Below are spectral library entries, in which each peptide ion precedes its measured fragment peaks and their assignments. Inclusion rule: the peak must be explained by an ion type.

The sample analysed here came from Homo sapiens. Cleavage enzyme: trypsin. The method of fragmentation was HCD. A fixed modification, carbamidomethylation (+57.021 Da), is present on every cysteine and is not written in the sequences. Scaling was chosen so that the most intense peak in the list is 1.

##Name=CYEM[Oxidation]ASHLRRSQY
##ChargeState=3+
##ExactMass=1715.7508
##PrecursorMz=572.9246
102.055(0.053) (immonium E)
110.071(0.060) (immonium H)
133.043(0.306) (a1)
136.076(0.259) (immonium Y)
296.106(0.957) (a2)
324.101(0.114) (b2)
453.144(0.060) (b3)
480.266(0.049) (y7^2+)
523.780(0.126) (y8^2+)
550.787(0.041) (y9-17^2+)
551.285(0.047) (y9-17^2+ iso1)
551.591(0.084) (p-64^3+)
551.925(0.105) (p-64^3+ iso1)
553.276(0.031) (y4)
559.295(0.279) (y9^2+)
566.924(0.156) (p-18^3+)
567.245(0.185) (p-17^3+)
600.815(0.367) (y10-64^2+)
632.815(0.307) (y10^2+)
665.339(1.000) (y11-64^2+)
688.329(0.109) (y11-18^2+)
688.830(0.132) (y11-17^2+)
697.335(0.825) (y11^2+)
746.869(0.261) (y12-64^2+)
778.865(0.330) (y12^2+)
ID confidence: 99%

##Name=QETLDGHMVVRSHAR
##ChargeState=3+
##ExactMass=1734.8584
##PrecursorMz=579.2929
101.071(0.078) (a1)
102.055(0.054) (immonium E)
110.072(0.086) (immonium H)
175.119(0.116) (y1)
187.144(0.105) (internal TL-28)
215.139(0.020) (internal TL)
230.113(0.088) (a2)
240.097(0.099) (b2-18)
241.081(0.055) (b2-17)
258.108(0.081) (b2)
330.166(0.020) (internal TLD)
341.144(0.038) (b3-18)
342.128(0.102) (b3-17)
359.154(0.025) (b3)
363.214(0.020) (y6^2+)
412.745(0.042) (y7^2+)
454.234(0.034) (b4-18)
459.909(0.059) (y12^3+)
470.247(0.040) (y4)
478.266(0.102) (y8^2+)
493.592(0.070) (y13^3+)
546.795(0.097) (y9^2+)
566.791(0.042) (y10-17^2+)
569.254(0.043) (b5-18)
573.289(0.805) (p-18^3+)
573.622(1.000) (p-17^3+)
575.306(0.787) (y10^2+)
623.813(0.027) (y11-18^2+)
624.306(0.068) (y11-17^2+)
632.820(0.708) (y11^2+)
689.362(0.231) (y12^2+)
730.874(0.080) (y13-18^2+)
731.374(0.084) (y13-17^2+)
739.884(0.554) (y13^2+)
772.379(0.020) (b14-18^2+)
804.403(0.063) (y14^2+)
804.904(0.068) (y14^2+ iso1)
ID confidence: 99%

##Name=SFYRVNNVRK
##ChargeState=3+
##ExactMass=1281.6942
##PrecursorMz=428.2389
120.081(0.184) (immonium F)
129.102(0.045) (y1-18)
130.086(0.021) (y1-17)
136.076(0.070) (immonium Y)
147.113(0.031) (y1)
207.113(0.786) (a2)
235.108(0.053) (b2)
303.214(0.017) (y2)
320.172(0.020) (internal YR)
399.226(0.034) (y9^3+)
402.282(0.018) (y3)
434.760(0.024) (y7-17^2+)
443.273(0.055) (y7^2+)
499.301(0.011) (y4-17)
516.288(0.231) (y8-17^2+)
524.804(1.000) (y8^2+)
533.281(0.025) (internal YRVN)
554.272(0.017) (b4)
589.824(0.061) (y9-17^2+)
598.338(0.238) (y9^2+)
613.338(0.012) (y5-17)
630.373(0.024) (y5)
729.437(0.035) (y6)
ID confidence: 99%